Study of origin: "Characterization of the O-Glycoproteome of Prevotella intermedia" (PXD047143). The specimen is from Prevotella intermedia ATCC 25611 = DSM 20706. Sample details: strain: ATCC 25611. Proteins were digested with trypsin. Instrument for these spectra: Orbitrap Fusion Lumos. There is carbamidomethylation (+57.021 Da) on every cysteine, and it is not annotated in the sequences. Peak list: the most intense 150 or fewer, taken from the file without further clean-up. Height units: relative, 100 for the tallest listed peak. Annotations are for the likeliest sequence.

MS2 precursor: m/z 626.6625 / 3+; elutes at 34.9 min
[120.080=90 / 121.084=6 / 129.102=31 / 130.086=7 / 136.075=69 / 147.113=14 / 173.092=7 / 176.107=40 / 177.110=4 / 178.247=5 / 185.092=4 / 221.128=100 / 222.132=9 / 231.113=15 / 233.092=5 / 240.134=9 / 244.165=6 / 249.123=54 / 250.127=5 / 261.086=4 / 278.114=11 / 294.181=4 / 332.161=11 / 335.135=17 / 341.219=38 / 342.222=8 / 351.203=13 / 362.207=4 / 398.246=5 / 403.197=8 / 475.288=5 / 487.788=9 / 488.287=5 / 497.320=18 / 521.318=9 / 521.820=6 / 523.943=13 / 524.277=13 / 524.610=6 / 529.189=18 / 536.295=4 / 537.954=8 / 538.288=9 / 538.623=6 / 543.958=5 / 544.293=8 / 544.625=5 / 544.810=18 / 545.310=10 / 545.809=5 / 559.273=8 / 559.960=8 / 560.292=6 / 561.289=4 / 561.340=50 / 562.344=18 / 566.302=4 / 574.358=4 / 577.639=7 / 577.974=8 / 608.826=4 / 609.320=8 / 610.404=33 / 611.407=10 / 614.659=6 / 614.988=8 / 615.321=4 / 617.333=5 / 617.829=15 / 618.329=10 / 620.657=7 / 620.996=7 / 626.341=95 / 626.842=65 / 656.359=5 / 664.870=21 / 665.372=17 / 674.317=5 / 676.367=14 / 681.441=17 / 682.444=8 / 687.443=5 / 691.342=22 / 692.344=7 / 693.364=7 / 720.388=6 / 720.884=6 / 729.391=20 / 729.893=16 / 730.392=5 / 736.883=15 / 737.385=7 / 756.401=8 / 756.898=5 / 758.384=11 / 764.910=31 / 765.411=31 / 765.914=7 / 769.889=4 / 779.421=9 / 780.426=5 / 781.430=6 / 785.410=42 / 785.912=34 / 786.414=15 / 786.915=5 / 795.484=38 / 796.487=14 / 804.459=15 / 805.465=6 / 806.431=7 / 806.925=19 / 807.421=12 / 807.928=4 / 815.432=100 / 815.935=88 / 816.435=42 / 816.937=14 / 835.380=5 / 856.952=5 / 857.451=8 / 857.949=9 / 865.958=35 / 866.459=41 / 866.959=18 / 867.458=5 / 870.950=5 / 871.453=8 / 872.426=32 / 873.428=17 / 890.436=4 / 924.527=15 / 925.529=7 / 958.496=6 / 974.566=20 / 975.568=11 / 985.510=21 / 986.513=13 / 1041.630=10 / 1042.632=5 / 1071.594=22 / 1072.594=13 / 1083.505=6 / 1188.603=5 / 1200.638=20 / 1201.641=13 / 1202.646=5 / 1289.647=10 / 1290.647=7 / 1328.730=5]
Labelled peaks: 147.113 (y(1)) | 244.165 (y(2)) | 341.219 (y(3)) | 497.320 (y(4)) | 610.404 (y(5)) | 681.441 (y(6)) | 795.484 (y(7)) | 398.246 (y(7)^2) | 924.527 (y(8)) | 1071.594 (y(9)) | 536.295 (y(9)^2) | 1200.638 (y(10)) | 1328.730 (y(11)) | 664.870 (y(11)^2) | 729.391 (y(12)^2) | 764.910 (y(13)^2) | 815.432 (y(14)^2) | 543.958 (y(14)^3) | 865.958 (y(15)^2) | 577.639 (y(15)^3) | 249.123 (b(2)) | 1083.505 (b(9)) | 691.342 (b(12)^2) | 129.102 (y(1)-H2O) | 130.086 (y(1)-NH3) | 656.359 (y(11)-NH3^2) | 720.388 (y(12)-H2O^2) | 756.401 (y(13)-NH3^2) | 806.431 (y(14)-H2O^2) | 806.925 (y(14)-NH3^2) | 856.952 (y(15)-H2O^2) | 857.451 (y(15)-NH3^2) | 231.113 (b(2)-H2O) | 332.161 (b(3)-H2O) | 403.197 (b(4)-H2O) | 221.128 (a(2)) | 620.657 (precursor-H2O^3) | 173.092 (internal-TA) | 120.080 (F immonium) | 121.084 (F immonium+i) | 222.132 (a(2)+i) | 250.127 (b(2)+i) | 342.222 (y(3)+i) | 544.293 (y(14)^3+i) | 544.625 (y(14)^3+2i) | 577.974 (y(15)^3+i) | 611.407 (y(5)+i) | 620.996 (precursor-H2O^3+i) | 665.372 (y(11)^2+i) | 682.444 (y(6)+i) | 720.884 (y(12)-H2O^2+i) | 729.893 (y(12)^2+i) | 730.392 (y(12)^2+2i) | 756.898 (y(13)-NH3^2+i) | 765.411 (y(13)^2+i) | 765.914 (y(13)^2+2i) | 796.487 (y(7)+i) | 807.421 (y(14)-NH3^2+i) | 807.928 (y(14)-NH3^2+2i) | 815.935 (y(14)^2+i) | 816.435 (y(14)^2+2i) | 816.937 (y(14)^2+3i) | 857.949 (y(15)-NH3^2+i) | 866.459 (y(15)^2+i) | 866.959 (y(15)^2+2i) | 867.458 (y(15)^2+3i) | 925.529 (y(8)+i) | 1072.594 (y(9)+i) | 1201.641 (y(10)+i) | 1202.646 (y(10)+2i)
Candidate peptides: {"FTTAEKEFENALRPPK": 0.99}
Molecular formula: C85H132N22O26 | Precursor error: -1.4 ppm | Explained intensity: 56% | Cleavages seen: 15 of 15 | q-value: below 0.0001 | Organism: Prevotella intermedia | Neutral mass: 1876.966 Da | Order taken from the database: none
Another precursor seems to contribute: YNGLKDPLGFK (2+, m/z 626.34): 278.114 (b(2)) | 294.181 (y(2)) | 335.135 (b(3)) | 351.203 (y(3)) | 561.340 (y(5)) | 676.367 (y(6)) | 804.459 (y(7)) | 958.496 (b(9)) | 974.566 (y(9))